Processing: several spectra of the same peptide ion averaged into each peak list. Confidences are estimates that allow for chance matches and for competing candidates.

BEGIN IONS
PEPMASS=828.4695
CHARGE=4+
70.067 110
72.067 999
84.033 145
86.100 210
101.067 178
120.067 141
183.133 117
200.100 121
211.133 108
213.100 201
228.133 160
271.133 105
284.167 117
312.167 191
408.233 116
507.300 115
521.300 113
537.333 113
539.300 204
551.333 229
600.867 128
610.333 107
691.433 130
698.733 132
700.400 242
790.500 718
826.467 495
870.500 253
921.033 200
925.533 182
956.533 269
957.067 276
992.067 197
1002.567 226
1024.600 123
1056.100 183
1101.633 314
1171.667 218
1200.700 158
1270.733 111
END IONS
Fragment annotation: {"826.467": "y7", "925.533": "y8", "1024.600": "y9", "1171.667": "y10", "1270.733": "y11", "870.500": "y16++", "921.033": "y17++", "956.533": "y18++", "992.067": "y19++", "1056.100": "y20++", "521.300": "b5", "691.433": "b7", "790.500": "b8", "1002.567": "b10", "1101.633": "b11", "1200.700": "b12", "86.100": "a1", "200.100": "internal QA", "228.133": "internal VQ", "408.233": "internal PPNV", "507.300": "internal PPNVV", "70.067": "imm(P)"}
First choice: LPPNVVAVPDVVQAATGADILVFVVPHQFIGK - very likely, 90%
Modifications: none | Elemental formula: C156H248N38O41 | Bonds covered: 15 of 31 | Protein: Glycerol-3-phosphate dehydrogenase [NAD(+)], cytoplasmic (Gpd1, O35077) | Location: 69-100 | Organism: Rattus norvegicus | Order taken from the database: L1-V5, V6-A7, P9-D10, G17-L21, P26-K32

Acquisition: Sample: Rattus norvegicus. Fragmented using CID.